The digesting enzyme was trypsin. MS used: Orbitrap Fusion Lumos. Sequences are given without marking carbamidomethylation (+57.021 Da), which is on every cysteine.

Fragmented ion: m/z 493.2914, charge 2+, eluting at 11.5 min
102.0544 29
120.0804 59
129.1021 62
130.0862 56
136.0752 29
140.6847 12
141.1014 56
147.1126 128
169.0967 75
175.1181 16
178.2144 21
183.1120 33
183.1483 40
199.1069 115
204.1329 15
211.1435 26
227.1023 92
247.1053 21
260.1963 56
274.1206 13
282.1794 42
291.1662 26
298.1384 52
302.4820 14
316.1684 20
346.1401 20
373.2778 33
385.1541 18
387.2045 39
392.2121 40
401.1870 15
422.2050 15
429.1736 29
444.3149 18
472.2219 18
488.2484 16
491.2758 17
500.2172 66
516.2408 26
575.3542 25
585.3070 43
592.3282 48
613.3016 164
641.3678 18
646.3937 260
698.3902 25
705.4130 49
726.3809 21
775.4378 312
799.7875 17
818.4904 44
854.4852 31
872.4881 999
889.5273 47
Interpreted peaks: 147.11 (y(1) +K), 260.20 (y(2) +I), 373.28 (y(3) +L), 444.31 (y(4) +A), 575.35 (y(5) +M), 646.39 (y(6) +A), 775.44 (y(7) +E), 872.49 (y(8) +P), 211.14 (b(2) +IP), 613.30 (b(6)), 726.38 (b(7) +L), 129.10 (y(1)-H2O), 130.09 (y(1)-NH3), 854.49 (y(8)-H2O), 183.15 (a(2)), 585.31 (a(6)), 698.39 (a(7)), 199.11 (int PE-CO), 227.10 (int PE), 274.12 (int AMA), 298.14 (int PEA), 316.17 (int MAL), 387.20 (int AMAL), 500.22 (int PEAMA), 102.05 (Imm-E)
Possible peptides:
* IPEAMALIK, probability 99%
Calculated monoisotopic mass: 984.5678 Da | Precursor error: +0.5 ppm | Share of listed intensity explained: 76% | Cleavages seen: 8 of 8 | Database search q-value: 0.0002